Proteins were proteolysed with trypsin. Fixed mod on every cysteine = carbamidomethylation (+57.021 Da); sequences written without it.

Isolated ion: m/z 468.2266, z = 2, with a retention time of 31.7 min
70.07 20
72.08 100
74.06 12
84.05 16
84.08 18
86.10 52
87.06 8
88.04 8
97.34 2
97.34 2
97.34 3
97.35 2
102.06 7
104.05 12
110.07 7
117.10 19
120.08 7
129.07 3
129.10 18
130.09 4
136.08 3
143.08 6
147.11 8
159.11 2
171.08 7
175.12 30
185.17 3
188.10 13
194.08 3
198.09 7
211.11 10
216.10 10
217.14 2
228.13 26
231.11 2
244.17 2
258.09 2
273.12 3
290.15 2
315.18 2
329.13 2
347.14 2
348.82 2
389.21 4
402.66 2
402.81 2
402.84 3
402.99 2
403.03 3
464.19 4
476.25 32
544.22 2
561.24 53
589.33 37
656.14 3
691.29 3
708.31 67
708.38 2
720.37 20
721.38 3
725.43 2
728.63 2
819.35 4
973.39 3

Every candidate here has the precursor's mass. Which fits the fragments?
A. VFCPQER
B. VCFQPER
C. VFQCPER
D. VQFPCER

D fits best.

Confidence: fairly high, 90%
Assigned peaks:
70.07,imm(P)
72.08,imm(V)
84.05,imm(E-H2O)
102.06,imm(E)
120.08,imm(F)
175.12,y1
211.11,b2-NH3
228.13,b2
258.09,int. PC
464.19,y3
544.22,y4-NH3
561.24,y4
691.29,y5-NH3
708.31,y5
819.35,y6-NH3
Apparently also in the isolation window: NTMLSVDR/2 at m/z 468.23, with b2 216.10, y2 290.15, b3 347.14, y3 389.21, y4 476.25, y5 589.33, y6 720.37